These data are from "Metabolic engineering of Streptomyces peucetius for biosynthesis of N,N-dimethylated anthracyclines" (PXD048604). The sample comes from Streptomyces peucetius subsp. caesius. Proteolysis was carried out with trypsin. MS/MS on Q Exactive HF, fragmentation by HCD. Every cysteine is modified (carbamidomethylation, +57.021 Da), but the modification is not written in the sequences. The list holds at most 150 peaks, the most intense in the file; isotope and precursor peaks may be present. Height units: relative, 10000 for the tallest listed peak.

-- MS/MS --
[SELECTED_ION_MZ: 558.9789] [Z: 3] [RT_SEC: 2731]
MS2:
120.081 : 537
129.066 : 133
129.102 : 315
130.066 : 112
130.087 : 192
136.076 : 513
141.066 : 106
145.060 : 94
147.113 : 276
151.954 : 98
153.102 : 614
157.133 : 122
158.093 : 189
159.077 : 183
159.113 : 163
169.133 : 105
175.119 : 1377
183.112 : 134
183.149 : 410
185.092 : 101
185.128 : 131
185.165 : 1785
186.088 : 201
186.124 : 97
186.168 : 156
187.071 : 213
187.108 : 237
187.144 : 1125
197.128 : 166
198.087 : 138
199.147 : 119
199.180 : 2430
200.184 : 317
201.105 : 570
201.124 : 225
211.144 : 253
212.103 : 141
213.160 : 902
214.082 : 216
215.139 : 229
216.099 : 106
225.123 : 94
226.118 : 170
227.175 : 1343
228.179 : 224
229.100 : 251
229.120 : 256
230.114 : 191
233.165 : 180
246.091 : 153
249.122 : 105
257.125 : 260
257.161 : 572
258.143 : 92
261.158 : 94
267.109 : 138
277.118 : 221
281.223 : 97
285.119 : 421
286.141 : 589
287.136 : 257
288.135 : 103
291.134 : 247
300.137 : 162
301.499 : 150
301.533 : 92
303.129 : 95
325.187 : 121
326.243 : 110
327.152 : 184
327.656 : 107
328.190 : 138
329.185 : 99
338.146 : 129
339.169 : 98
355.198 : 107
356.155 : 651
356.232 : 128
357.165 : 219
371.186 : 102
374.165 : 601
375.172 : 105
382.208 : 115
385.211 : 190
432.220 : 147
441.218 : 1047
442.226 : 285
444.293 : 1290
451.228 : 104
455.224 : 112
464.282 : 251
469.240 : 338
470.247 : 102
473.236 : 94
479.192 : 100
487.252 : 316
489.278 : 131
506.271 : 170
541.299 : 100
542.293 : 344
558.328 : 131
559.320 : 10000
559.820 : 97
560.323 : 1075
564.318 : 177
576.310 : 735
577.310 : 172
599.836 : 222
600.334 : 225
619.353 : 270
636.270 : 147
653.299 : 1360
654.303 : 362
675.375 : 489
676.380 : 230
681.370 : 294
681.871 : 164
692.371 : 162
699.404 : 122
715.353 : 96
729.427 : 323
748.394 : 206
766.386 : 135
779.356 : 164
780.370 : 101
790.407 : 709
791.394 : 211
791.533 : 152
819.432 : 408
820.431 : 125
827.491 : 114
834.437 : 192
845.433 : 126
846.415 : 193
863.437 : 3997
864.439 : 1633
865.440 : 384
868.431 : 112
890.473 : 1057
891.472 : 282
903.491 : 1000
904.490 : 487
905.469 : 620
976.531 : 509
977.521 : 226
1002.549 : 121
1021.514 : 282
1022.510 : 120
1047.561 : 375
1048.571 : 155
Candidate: LLVSGSAALPLPDHER - 0.99
Matched intensity: 30%
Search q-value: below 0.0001
Source protein: Acyl-CoA synthetase (OGH68_10980, A0ABY6I4R0)
Residues: 254-269
Protein's organism: Streptomyces peucetius
Stretches of unproven order: S4-A7, P12-D13, H14-E15
Matched peaks: y1-NH3 (158.093); y1 (175.119); GSA-H2O internal (198.087); a2 (199.180); a2 M+1 (200.184); SAA-H2O internal (212.103); GSA internal (216.099); b2 (227.175); b2 M+1 (228.179); SAA internal (230.114); y2-NH3 (287.136); SGSA internal (303.129); b3 (326.243); y5++ (327.152); y5++ M+1 (327.656); y7++ (432.220); y3 (441.218); y3 M+1 (442.226); PDHE internal (479.192); y5-NH3 (636.270); y5 (653.299); y5 M+1 (654.303); b8 (699.404); y6 (766.386); y7-H2O (845.433); y7-NH3 (846.415); y7 (863.437); y7 M+1 (864.439); y7 M+2 (865.440); y8 (976.531); y9 (1047.561); y9 M+1 (1048.571)